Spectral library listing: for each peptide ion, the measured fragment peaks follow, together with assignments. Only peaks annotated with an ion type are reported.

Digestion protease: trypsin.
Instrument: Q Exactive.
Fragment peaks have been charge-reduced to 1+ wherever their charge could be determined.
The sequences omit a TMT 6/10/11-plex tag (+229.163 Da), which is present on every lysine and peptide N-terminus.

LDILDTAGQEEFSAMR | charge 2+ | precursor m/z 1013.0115
BEGIN PEAKS
120.081,"94" [imm. F]
175.119,"91" [y1]
230.170,"438" [intact tag]
315.259,"79" [a1]
343.254,"154" [b1]
458.281,"291" [b2]
543.370,"36" [a3]
571.366,"84" [b3]
611.297,"50" [y5]
684.450,"48" [b4]
740.338,"33" [y6]
799.477,"179" [b5]
900.526,"32" [b6]
971.562,"29" [b7]
1054.462,"35" [y9]
1125.500,"33" [y10]
1156.639,"20" [b9]
1226.548,"185" [y11]
1341.573,"58" [y12]
1414.724,"30" [b11]
1454.658,"78" [y13]
1567.737,"69" [y14]
1682.771,"55" [y15]
2025.014,"999" [precursor]
END PEAKS
Confidence: 0.99